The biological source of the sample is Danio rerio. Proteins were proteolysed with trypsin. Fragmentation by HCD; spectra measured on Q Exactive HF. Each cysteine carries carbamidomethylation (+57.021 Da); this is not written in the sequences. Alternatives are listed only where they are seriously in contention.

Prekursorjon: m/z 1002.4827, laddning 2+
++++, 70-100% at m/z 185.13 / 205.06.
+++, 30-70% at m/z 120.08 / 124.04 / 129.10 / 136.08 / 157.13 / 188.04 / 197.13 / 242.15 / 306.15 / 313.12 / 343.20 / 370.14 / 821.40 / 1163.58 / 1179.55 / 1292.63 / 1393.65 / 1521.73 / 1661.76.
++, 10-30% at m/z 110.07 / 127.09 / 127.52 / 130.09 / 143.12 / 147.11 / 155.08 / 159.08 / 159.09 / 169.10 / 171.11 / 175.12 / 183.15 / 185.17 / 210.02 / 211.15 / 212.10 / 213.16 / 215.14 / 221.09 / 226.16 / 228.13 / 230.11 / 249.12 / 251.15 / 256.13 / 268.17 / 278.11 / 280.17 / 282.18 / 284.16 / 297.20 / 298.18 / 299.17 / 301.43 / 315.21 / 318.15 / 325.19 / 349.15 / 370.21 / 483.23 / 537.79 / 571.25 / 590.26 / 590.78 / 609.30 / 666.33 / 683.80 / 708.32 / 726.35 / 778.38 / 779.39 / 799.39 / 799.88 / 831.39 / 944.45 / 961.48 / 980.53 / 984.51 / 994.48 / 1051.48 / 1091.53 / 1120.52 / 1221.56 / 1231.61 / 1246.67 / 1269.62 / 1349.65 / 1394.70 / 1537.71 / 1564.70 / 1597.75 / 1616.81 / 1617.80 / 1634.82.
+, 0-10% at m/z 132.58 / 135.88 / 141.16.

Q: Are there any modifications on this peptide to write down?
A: Reportable modification: yes; oxidation on M17.

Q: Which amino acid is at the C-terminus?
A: F = phenylalanine.

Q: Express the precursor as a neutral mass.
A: 2002.951 Da = 2 × (m/z − 1.00728).

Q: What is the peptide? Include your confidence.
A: ALGTPGTWEHITEQIGM[Oxidation]F (confidence 0.98)

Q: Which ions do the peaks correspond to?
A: 110.07 (imm H) | 120.08 (imm F) | 157.13 (a(2)) | 159.09 (imm W) | 185.13 (b(2)) | 242.15 (b(3)) | 249.12 (y(2)-CH4SO) | 256.13 (GTP internal) | 299.17 (QIG internal) | 306.15 (y(3)-CH4SO) | 313.12 (y(2)) | 318.15 (IGM[Oxidation] internal) | 325.19 (b(4)-H2O) | 343.20 (b(4)) | 370.14 (y(3)) | 483.23 (y(4)) | 571.25 (PGTWE internal) | 831.39 (y(14) 2+) | 1091.53 (y(9)) | 1163.58 (b(11)) | 1393.65 (b(13)) | 1521.73 (b(14)) | 1564.70 (y(13)) | 1597.75 (y(14)-CH4SO) | 1616.81 (b(15)-H2O) | 1617.80 (b(15)-NH3) | 1634.82 (b(15)) | 1661.76 (y(14))

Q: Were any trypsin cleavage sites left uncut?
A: No missed sites.

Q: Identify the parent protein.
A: Aspartate aminotransferase (got1, Q7ZUW8), residues 341 to 358.

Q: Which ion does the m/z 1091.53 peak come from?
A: Ion: y(9). m/z: 1091.53. Corresponds to the last 9 residues (HITEQIGMF), charge 1+.